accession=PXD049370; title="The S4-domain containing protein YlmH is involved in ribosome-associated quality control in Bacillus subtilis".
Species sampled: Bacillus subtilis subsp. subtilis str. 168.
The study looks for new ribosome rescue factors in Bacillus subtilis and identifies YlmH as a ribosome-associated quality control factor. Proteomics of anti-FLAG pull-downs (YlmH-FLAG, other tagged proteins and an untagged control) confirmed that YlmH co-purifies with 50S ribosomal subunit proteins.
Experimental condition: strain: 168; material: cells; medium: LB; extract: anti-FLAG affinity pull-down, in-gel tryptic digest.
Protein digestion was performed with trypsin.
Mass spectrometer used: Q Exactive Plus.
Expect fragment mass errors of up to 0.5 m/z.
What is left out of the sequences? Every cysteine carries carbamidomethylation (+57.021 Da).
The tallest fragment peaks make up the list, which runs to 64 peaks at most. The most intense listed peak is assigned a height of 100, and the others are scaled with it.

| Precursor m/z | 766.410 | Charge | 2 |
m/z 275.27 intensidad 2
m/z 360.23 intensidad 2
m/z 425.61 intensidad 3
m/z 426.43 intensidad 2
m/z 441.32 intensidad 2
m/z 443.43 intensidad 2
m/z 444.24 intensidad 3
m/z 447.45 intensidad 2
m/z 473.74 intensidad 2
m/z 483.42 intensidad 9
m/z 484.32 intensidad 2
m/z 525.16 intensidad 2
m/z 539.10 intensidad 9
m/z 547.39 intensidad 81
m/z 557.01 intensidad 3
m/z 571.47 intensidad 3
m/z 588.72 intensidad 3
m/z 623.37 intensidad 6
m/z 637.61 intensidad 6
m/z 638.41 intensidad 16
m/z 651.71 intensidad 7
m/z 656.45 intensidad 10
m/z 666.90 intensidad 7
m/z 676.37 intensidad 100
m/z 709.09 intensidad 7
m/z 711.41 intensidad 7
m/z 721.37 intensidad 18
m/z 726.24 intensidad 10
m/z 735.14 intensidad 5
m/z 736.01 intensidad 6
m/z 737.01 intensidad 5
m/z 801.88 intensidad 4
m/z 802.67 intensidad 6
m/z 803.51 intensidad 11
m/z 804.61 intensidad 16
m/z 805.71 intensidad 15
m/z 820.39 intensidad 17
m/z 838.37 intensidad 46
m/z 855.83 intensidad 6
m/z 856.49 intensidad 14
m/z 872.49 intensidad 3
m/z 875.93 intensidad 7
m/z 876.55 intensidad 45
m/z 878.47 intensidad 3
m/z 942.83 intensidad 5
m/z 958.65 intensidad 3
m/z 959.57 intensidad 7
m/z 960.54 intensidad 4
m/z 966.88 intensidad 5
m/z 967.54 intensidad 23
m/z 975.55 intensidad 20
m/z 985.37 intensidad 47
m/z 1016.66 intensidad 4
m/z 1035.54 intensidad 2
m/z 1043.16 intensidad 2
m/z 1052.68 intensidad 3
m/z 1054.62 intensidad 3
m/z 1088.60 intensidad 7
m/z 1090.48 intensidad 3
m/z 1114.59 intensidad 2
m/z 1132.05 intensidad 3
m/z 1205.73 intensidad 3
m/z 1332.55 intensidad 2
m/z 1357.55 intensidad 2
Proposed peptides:
#1 TIASALVTVEPGAM[+15.9949]R, probability 98%
Calculated monoisotopic mass: 1530.8076 Da | Explained intensity: 61% | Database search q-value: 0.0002 | Taxon: Bacillus subtilis | Precursor neutral mass: 1530.805 Da | Residues whose order the peaks leave open: T1-A5, T8-V9, P11-M14
Peak annotations: 547.39 -> y5, 676.37 -> y6, 876.55 -> y8, 975.55 -> y9, 1088.60 -> y10, 444.24 -> b5, 656.45 -> b7, 856.49 -> b9, 985.37 -> b10, 1357.55 -> b14, 958.65 -> y9-NH3, 638.41 -> b7-H2O, 838.37 -> b9-H2O, 967.54 -> b10-H2O, 1054.62 -> a11